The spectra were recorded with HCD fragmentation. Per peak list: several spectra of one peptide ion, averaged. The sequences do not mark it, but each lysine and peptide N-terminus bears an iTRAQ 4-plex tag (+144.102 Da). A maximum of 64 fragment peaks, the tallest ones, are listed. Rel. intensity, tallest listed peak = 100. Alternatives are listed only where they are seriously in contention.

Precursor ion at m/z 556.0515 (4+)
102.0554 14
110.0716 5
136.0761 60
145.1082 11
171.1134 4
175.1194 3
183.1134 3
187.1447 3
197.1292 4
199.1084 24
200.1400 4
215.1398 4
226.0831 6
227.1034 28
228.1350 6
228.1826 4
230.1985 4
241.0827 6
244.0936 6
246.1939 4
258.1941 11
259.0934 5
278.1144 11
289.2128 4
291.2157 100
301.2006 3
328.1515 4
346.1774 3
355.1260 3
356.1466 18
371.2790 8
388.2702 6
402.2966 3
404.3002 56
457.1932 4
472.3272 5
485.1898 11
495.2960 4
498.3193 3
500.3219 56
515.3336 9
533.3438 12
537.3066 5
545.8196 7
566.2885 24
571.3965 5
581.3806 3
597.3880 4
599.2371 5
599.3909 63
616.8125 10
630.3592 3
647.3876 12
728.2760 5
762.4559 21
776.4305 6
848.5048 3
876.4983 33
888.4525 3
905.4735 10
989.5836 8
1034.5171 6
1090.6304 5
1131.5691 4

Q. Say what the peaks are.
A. 291.2157 (y1) | 404.3002 (y2) | 533.3438 (y3) | 647.3876 (y4) | 776.4305 (y5) | 905.4735 (y6) | 1034.5171 (y7) | 1131.5691 (y8) | 566.2885 (y8²⁺) | 616.8125 (y9²⁺) | 258.1941 (b1) | 371.2790 (b2) | 500.3219 (b3) | 599.3909 (b4) | 762.4559 (b5) | 876.4983 (b6) | 989.5836 (b7) | 1090.6304 (b8) | 515.3336 (y3-H2O) | 630.3592 (y4-NH3) | 888.4525 (y6-NH3) | 581.3806 (b4-H2O) | 230.1985 (a1) | 472.3272 (a3) | 571.3965 (a4) | 848.5048 (a6) | 171.1134 (internal TP-CO) | 187.1447 (internal LT-CO) | 197.1292 (internal LT-H2O) | 199.1084 (internal TP) | 200.1400 (internal NL-CO) | 215.1398 (internal LT) | 226.0831 (internal EN-H2O) | 227.1034 (internal PE) | 228.1350 (internal NL) | 241.0827 (internal EE-H2O) | 244.0936 (internal EN) | 259.0934 (internal EE) | 278.1144 (internal YN) | 328.1515 (internal TPE) | 356.1466 (internal PEE) | 457.1932 (internal TPEE) | 485.1898 (internal PEEE) | 599.2371 (internal PEEEN) | 728.2760 (internal PEEENE) | 102.0554 (immonium E) | 136.0761 (immonium Y) | 145.1082 (whole tag)

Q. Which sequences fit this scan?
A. LLEVYNLTPEEENELK, probability 0.99

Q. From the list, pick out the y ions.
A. y1, y2, y3, y4, y5, y6, y7, y8 and y9.

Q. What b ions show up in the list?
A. b1, b2, b3, b4, b5, b6, b7 and b8.

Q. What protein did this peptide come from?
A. Merozoite surface protein 1 (MSP1, Q8I0U8), residues 828 to 843.

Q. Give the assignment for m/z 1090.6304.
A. m/z 1090.6304 is due to b8, that is, the first 8 residues (LLEVYNLT), charge 1+.